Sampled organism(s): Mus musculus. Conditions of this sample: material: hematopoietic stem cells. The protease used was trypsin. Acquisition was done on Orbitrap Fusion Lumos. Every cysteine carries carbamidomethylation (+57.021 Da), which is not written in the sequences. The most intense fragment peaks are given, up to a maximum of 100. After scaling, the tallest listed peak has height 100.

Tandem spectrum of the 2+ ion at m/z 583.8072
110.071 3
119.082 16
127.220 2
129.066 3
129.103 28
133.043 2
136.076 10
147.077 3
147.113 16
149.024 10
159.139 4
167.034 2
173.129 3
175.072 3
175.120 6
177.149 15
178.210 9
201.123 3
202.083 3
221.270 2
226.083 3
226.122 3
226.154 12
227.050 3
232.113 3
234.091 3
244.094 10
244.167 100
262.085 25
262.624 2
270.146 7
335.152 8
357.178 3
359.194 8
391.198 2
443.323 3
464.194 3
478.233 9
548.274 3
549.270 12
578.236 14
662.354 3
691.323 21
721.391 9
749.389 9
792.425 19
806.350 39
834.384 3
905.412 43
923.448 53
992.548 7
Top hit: SSSIASFKDPK
Match confidence: 99%
Explained intensity: 48%
Backbone bonds with an ion: 6 of 10
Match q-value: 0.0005
Precursor neutral mass: 1165.600 Da
Annotation: 129.103 is y1-H2O; 147.077 is a2; 147.113 is y1; 175.072 is b2; 226.154 is y2-H2O; 244.094 is b3-H2O; 244.167 is y2; 357.178 is b4-H2O; 359.194 is y3; 391.198 is internal-FKD; 478.233 is internal-SFKD; 721.391 is y6; 792.425 is y7; 923.448 is b9; 992.548 is y9